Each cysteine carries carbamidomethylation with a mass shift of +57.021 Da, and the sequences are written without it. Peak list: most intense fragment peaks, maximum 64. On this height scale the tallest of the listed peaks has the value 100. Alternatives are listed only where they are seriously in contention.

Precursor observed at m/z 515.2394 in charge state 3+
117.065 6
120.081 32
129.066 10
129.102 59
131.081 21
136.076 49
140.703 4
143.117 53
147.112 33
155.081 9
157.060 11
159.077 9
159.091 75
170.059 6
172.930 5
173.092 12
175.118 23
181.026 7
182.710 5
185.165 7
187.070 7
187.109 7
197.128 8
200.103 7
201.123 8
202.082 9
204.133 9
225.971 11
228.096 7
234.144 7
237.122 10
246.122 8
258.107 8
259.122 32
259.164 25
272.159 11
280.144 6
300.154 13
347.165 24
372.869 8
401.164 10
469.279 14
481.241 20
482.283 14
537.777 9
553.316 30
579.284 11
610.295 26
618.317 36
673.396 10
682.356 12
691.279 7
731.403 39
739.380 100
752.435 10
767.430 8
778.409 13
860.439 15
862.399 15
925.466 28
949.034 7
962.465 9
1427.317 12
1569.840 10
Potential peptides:
- NSWGSSWGEAGHIR: 99%
Mods: none | Theoretical neutral mass: 1542.6964 Da | Error: -0.0 ppm | Intensity explained: 26% | Backbone bonds with an ion: 7 of 13 | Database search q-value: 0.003 | Neutral mass: 1542.696 Da | Order taken from the database: N1-S2, W3-S6, G11-I13
Explained peaks: 739.380 = y7 | 159.091 = imm W | 553.316 = y5 | 925.466 = y8 | 175.118 = y1 | 482.283 = y4 | 682.356 = y6 | 202.082 = b2 | 258.107 = int(GEA)

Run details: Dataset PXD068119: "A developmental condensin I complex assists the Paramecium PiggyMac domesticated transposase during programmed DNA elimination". The sample originates from Paramecium tetraurelia. The protease used was trypsin. The measurements were made on timsTOF Pro 2.